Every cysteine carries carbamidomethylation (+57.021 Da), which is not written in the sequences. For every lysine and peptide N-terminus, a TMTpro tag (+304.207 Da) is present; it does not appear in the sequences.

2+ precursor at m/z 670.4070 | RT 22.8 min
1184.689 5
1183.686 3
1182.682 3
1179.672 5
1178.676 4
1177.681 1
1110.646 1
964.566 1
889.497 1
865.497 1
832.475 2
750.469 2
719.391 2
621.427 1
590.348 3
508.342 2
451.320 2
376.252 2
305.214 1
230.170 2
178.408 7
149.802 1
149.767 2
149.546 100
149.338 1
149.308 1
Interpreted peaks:
mz,ion
451.32,y1 +K
508.34,y2 +G
621.43,y3 +L
750.47,y4 +E
865.50,y5 +D
964.57,y6 +V
376.25,b1 +A
590.35,b3 +VD
719.39,b4 +E
832.48,b5 +L
889.50,b6 +G
305.21,whole tag
Proposed sequence: AVDELGK
Certainty: 90%
Other candidates: none
Modified residues: only the fixed ones | Bond coverage: 6 of 6 | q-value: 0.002 | Precursor neutral mass: 1338.799 Da

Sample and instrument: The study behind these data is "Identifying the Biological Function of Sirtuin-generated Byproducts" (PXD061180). Sample organism: Homo sapiens. Sample conditions: strain: HCT116; material: cell lysate; extract: soluble fraction after 48-58 °C heat gradient; multiplexed treatments: water control, O-acetyl-ADP-ribose, ADP-ribose, nicotinamide, NAD, AMP (1 mM each). enzyme=trypsin. The spectra come from Orbitrap Fusion Lumos, and fragmentation was by HCD.